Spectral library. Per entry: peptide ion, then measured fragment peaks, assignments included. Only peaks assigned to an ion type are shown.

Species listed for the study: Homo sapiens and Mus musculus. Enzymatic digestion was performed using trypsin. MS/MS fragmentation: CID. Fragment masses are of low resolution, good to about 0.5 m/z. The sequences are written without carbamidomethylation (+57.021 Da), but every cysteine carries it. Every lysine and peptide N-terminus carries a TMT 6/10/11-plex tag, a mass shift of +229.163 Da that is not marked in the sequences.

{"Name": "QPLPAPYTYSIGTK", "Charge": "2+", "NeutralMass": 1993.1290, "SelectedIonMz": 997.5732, "mass_to_charge": [358.10, 1426.41, 568.34, 1636.61, 736.60, 1409.70, 734.55, 359.25, 713.79, 376.37, 534.08, 1097.58, 630.28, 330.11], "ab": [1.000, 0.784, 0.558, 0.384, 0.341, 0.296, 0.262, 0.255, 0.228, 0.193, 0.193, 0.192, 0.164, 0.156], "ann": ["b1", "y11", "b3", "y13", "b5", "y11-NH3", "y5", "b1 M+1", "y11^2", "y1", "y3", "b8", "y4-NH3 or y9^2", "a1"]}
ID confidence: 0.99

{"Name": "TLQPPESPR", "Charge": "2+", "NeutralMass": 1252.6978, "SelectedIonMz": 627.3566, "mass_to_charge": [618.53, 572.30, 682.28, 359.03, 895.50, 444.33, 331.32, 683.24, 544.35, 982.52, 665.32, 272.15, 896.37], "ab": [1.000, 0.871, 0.703, 0.397, 0.370, 0.181, 0.163, 0.157, 0.145, 0.140, 0.086, 0.070, 0.045], "ann": ["precursor-H2O^2", "b3", "y6", "y3", "b6", "b2", "b1", "y6 M+1", "a3", "b7", "y6-NH3", "y2", "b6 M+1"]}
ID confidence: 0.99

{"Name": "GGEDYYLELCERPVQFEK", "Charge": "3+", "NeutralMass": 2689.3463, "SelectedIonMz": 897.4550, "mass_to_charge": [1052.34, 768.01, 588.21, 1158.16, 976.64, 1156.32, 1157.39, 566.96, 914.26, 376.15, 857.86, 780.58, 879.64, 1027.48, 832.71, 977.54, 505.35, 763.47, 652.23, 1128.50], "ab": [1.000, 0.444, 0.400, 0.333, 0.292, 0.240, 0.202, 0.174, 0.167, 0.152, 0.145, 0.138, 0.135, 0.135, 0.122, 0.088, 0.067, 0.064, 0.063, 0.059], "ann": ["y14^2", "y10^2", "b4", "b17^2", "y6", "b8", "b8 M+1", "y7^2", "b6", "y1", "b12^2", "y4", "y5", "b7", "y11^2", "y6 M+1", "y2", "y4-NH3", "y3", "a8"]}
ID confidence: 0.99

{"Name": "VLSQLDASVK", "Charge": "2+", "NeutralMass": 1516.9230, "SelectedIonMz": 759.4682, "mass_to_charge": [885.42, 633.35, 750.74, 748.36, 376.23, 1076.54, 1189.64, 886.46, 657.26, 861.53, 1077.55, 634.34, 1043.66, 562.27, 529.17, 956.41, 862.33, 301.27, 475.46, 770.33, 1190.55, 989.60], "ab": [1.000, 0.991, 0.969, 0.574, 0.505, 0.406, 0.302, 0.260, 0.200, 0.181, 0.181, 0.181, 0.170, 0.143, 0.135, 0.129, 0.121, 0.121, 0.121, 0.115, 0.112, 0.103], "ann": ["b6", "y4", "precursor-H2O^2", "y5", "y1", "y8", "y9", "b6 M+1", "b4", "y6", "y8 M+1", "y4 M+1", "b8", "y3", "b3", "b7", "y6 M+1", "a1", "y2", "b5", "y9 M+1", "y7"]}
ID confidence: 0.99

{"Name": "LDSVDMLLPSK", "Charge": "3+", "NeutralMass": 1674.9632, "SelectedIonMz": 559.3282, "mass_to_charge": [502.31, 280.68, 376.18, 1003.48, 1116.54, 890.43, 463.20, 1004.40, 337.08, 1117.51, 891.39, 377.27, 650.89, 673.31, 359.24, 464.31], "ab": [1.000, 0.250, 0.230, 0.141, 0.130, 0.105, 0.099, 0.079, 0.054, 0.043, 0.037, 0.032, 0.026, 0.021, 0.021, 0.019], "ann": ["b7^2", "y3^2", "y1", "b7", "b8", "b6", "y2", "b7 M+1", "y4^2", "b8 M+1", "b6 M+1", "y1 M+1", "b10^2", "y4", "y1-NH3", "y2 M+1"]}
ID confidence: 0.99